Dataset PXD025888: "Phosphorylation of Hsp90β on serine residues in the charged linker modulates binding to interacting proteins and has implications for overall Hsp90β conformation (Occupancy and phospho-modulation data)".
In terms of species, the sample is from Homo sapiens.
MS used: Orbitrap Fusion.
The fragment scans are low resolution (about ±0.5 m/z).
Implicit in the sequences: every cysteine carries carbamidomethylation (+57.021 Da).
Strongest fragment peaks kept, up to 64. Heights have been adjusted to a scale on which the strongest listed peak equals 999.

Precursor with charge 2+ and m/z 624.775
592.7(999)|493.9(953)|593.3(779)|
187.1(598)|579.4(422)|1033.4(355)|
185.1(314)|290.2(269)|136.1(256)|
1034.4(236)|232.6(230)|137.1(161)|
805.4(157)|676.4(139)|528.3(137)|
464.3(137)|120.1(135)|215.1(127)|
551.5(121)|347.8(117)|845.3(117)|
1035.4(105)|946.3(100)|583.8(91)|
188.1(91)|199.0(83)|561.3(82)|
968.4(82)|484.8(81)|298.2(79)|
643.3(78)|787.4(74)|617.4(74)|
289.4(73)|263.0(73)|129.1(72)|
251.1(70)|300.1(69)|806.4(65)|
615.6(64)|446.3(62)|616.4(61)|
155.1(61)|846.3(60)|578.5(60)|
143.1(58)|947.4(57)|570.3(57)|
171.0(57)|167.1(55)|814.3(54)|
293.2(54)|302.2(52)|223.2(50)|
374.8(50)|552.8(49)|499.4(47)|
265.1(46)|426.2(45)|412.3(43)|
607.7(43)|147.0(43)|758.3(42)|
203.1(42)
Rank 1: M[Oxidation]DYEDDR[Label:13C(6)15N(4)]LR[Label:13C(6)15N(4)] (0.99)
Mods: oxidation on M1, a heavy SILAC label on R7 and a heavy SILAC label on R9
Formula: C37[13C]12H77N7[15N]8O20S
Source protein: Matrin-3 (MATR3, P43243)
Position in protein: 217-225
Taxon: Homo sapiens
Neutral mass: 1247.535 Da
What each peak is: 185.1 -> y1, 298.2 -> y2, 464.3 -> y3, 579.4 -> y4, 290.2 -> y4^2, 347.8 -> y5^2, 412.3 -> y6^2, 493.9 -> y7^2, 551.5 -> y8^2, 263.0 -> b2, 426.2 -> b3, 167.1 -> y1-H2O, 446.3 -> y3-H2O, 561.3 -> y4-H2O, 676.4 -> y5-H2O, 805.4 -> y6-H2O, 968.4 -> y7-H2O, 484.8 -> y7-H2O^2, 120.1 -> a1, 136.1 -> imm Y